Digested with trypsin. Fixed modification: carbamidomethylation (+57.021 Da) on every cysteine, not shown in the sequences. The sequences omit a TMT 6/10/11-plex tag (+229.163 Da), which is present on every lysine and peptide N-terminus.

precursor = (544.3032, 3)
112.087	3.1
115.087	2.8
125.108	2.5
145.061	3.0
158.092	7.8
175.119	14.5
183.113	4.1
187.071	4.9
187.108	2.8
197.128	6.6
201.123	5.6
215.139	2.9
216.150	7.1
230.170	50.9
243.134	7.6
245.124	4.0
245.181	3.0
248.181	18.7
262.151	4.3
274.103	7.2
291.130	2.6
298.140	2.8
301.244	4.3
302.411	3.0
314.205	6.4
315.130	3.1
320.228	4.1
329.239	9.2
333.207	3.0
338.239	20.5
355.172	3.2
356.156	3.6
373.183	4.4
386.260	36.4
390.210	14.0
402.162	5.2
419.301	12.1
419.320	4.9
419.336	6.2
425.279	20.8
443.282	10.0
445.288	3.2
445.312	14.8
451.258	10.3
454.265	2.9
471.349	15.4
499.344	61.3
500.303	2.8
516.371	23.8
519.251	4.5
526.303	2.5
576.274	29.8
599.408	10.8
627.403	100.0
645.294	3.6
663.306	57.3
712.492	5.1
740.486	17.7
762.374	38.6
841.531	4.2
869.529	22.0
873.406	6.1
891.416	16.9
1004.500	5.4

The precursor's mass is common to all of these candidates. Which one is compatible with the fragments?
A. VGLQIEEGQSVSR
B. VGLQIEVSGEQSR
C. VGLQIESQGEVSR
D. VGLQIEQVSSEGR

B. Count the b and y ions that match: 11 for A, 15 for B, 11 for C and 10 for D.

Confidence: 99%
Fragment assignments:
627.403: b4
499.344: b3
663.306: y6
230.170: whole tag
762.374: y7
386.260: b2
576.274: y5
869.529: b6
740.486: b5
891.416: y8
471.349: a3
175.119: y1
390.210: y3
599.408: a4
329.239: b1
158.092: y1-NH3
243.134: internal-IE
274.103: internal-SGE
873.406: y8-H2O
1004.500: y9
402.162: internal-SGEQ
712.492: a5
187.071: internal-GE
519.251: y4
373.183: y3-NH3
262.151: y2
301.244: a1
841.531: a6
245.124: y2-NH3
645.294: y6-H2O
112.087: Imm-R-NH3
315.130: internal-GEQ
145.061: internal-SG
215.139: internal-IE-CO
187.108: internal-VS